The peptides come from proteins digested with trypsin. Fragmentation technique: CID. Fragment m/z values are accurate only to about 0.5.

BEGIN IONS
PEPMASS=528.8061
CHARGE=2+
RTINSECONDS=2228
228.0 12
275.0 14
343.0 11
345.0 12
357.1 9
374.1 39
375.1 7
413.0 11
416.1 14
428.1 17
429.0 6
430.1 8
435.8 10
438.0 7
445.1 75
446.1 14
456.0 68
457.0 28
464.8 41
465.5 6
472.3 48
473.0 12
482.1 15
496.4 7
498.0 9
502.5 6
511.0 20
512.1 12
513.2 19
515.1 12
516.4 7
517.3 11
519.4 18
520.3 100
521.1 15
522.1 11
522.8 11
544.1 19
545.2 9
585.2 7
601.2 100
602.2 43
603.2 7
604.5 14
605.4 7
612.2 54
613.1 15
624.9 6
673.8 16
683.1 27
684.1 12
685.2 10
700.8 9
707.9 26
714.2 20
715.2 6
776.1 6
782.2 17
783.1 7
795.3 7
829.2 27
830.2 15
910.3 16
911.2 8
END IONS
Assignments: 275.0 = y2, 374.1 = y3, 445.1 = y4, 544.1 = y5, 601.2 = y6, 714.2 = y7, 829.2 = y8, 464.8 = y9(2+), 228.0 = b3, 343.0 = b4, 456.0 = b5, 513.2 = b6, 612.2 = b7, 683.1 = b8, 782.2 = b9, 910.3 = b10, 438.0 = b5-H2O, 428.1 = y4-NH3 or a5, 375.1 = y3 M+1, 446.1 = y4 M+1, 457.0 = b5 M+1, 545.2 = y5 M+1, 602.2 = y6 M+1, 613.1 = b7 M+1, 684.1 = b8 M+1, 715.2 = y7 M+1, 783.1 = b9 M+1, 830.2 = y8 M+1, 911.2 = b10 M+1
Hits:
1) GAVDLGVAVQK 0.99
Formula: C46H81N13O15
Error: +0.1 ppm
Intensity explained: 60%
Bonds covered: 9 of 10
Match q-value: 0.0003
Precursor neutral mass: 1055.598 Da